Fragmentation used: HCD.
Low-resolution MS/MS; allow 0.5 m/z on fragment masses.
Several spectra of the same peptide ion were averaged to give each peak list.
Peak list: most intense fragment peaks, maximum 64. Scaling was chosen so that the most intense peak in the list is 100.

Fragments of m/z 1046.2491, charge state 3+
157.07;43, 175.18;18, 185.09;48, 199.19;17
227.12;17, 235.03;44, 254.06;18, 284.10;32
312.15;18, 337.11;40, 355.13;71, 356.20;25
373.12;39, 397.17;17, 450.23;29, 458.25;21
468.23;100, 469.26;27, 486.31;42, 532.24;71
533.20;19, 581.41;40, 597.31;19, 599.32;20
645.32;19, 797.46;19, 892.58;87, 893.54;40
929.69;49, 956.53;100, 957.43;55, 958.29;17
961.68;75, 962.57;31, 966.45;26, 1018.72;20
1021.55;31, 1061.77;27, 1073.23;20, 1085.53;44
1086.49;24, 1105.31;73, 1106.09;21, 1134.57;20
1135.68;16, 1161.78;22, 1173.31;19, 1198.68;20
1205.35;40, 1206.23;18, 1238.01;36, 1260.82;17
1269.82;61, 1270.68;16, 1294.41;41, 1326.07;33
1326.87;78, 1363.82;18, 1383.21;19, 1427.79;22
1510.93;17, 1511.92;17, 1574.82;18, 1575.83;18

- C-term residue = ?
  Arginine, i.e. R.

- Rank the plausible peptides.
  AISTILESISSLPHLFTQIEPTLLPIM[+15.9949]R
Posterior probability: 99%

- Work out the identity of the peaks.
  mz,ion
175.18,y1
532.24,y4
645.32,y5
956.53,y8
1085.53,y9
1198.68,y10
1427.79,y12
1574.82,y13
961.68,y16^2
1061.77,y18^2
1105.31,y19^2
1161.78,y20^2
1205.35,y21^2
1269.82,y22^2
1326.07,y23^2
1383.21,y24^2
185.09,b2
373.12,b4
486.31,b5
599.32,b6
1260.82,y22-H2O^2
254.06,b3-H2O
355.13,b4-H2O
468.23,b5-H2O
797.46,b8-H2O
1294.41,b24-H2O^2
458.25,a5
157.07,a2 or y1-H2O
356.20,b4-H2O 13C
469.26,b5-H2O 13C
533.20,y4 13C
957.43,y8 13C
1086.49,y9 13C
1575.83,y13 13C

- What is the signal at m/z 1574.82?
  It is y13 at m/z 1574.82: the last 13 residues (FTQIEPTLLPIMR), charge 1+.